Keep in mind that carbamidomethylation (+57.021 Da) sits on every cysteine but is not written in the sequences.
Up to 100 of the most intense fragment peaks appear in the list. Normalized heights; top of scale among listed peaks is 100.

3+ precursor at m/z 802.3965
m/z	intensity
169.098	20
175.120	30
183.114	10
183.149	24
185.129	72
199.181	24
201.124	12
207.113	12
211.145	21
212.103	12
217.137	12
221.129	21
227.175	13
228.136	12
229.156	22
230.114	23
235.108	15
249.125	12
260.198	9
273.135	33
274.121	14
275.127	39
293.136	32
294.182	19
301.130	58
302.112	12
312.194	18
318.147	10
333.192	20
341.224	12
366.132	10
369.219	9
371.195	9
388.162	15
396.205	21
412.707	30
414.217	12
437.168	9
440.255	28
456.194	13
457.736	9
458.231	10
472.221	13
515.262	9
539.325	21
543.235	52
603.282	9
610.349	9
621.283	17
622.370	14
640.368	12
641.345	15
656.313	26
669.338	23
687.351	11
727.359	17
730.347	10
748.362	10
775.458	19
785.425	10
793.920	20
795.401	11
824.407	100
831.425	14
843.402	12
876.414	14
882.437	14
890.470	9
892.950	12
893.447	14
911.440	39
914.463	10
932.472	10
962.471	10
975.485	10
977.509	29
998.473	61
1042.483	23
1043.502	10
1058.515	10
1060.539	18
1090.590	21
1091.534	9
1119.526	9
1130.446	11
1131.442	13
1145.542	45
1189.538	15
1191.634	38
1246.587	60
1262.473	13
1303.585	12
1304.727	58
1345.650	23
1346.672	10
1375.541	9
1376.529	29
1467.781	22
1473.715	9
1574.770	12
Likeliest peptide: IAYN(deam)SAPLTQVTFSSPAISYHH
Assignment confidence: highly likely
Other candidates: n/a
Modifications: deamidation on N4
Formula: C110H161N27O34
Calculated monoisotopic mass: 2404.1699 Da
Explained intensity: 43%
Backbone bonds with an ion: 15 of 21
Peak annotations: y2 = 293.136 | y3 = 456.194 | y4 = 543.235 | y5 = 656.313 | y6 = 727.359 | y7 = 824.407 | y7²⁺ = 412.707 | y8 = 911.440 | y9 = 998.473 | y10 = 1145.542 | y11 = 1246.587 | y12 = 1345.650 | y13 = 1473.715 | y14 = 1574.770 | y16²⁺ = 892.950 | b2 = 185.129 | b6 = 621.283 | b8 = 831.425 | b9 = 932.472 | b10 = 1060.539 | y2-H2O = 275.127 | b6-H2O = 603.282 | b9-H2O = 914.463 | b10-NH3 = 1043.502 | int. PLT-H2O = 294.182 | int. PLT = 312.194 | int. YN(deam)S = 366.132 | int. SYH = 388.162 | int. AYN(deam)S = 437.168 | int. PLTQVT = 640.368 | int. PAISYH = 669.338 | y16²⁺ iso1 = 893.447

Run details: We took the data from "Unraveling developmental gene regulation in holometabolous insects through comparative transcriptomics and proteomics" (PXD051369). Species sampled: Bombyx mori. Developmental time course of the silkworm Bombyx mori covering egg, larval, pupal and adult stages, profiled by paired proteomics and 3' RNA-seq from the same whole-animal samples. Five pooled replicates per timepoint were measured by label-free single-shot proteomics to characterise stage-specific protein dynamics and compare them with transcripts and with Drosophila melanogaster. Recorded for this sample: material: whole animal; time: pupa, day 3 post-pupation; stage: pupa. Digestion was done with trypsin. Fragmentation was carried out by HCD, with Orbitrap Exploris 480 as the instrument.